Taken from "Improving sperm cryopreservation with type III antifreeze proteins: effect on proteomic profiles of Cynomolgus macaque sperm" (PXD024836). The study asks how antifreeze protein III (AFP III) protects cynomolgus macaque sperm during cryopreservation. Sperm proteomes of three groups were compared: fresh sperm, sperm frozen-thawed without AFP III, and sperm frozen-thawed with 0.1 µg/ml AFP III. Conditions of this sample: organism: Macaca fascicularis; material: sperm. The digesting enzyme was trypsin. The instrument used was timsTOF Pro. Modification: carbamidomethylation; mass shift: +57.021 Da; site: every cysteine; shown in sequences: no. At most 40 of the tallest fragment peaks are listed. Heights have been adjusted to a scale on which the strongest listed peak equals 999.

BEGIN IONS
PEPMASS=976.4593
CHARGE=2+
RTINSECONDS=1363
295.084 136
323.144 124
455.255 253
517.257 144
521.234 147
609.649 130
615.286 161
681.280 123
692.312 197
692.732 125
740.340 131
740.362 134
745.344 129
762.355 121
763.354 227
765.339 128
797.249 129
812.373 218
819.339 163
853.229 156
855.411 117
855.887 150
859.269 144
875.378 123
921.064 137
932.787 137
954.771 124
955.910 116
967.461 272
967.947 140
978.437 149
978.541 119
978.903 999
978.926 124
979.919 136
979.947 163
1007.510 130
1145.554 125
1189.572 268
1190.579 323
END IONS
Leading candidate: ELSAYQAPSPPAHSGFHR
Est. probability: 0.60
Other possibilities: other 0.40
Peak annotations: 692.312 = b6+, 740.362 = y6+, 745.344 = b7-H2O+, 763.354 = b7+, 812.373 = b16-NH3++, 855.411 = y16++, 967.461 = parent-H2O++, 967.947 = parent-NH3++, 1189.572 = y11+, 1190.579 = y11+ isotope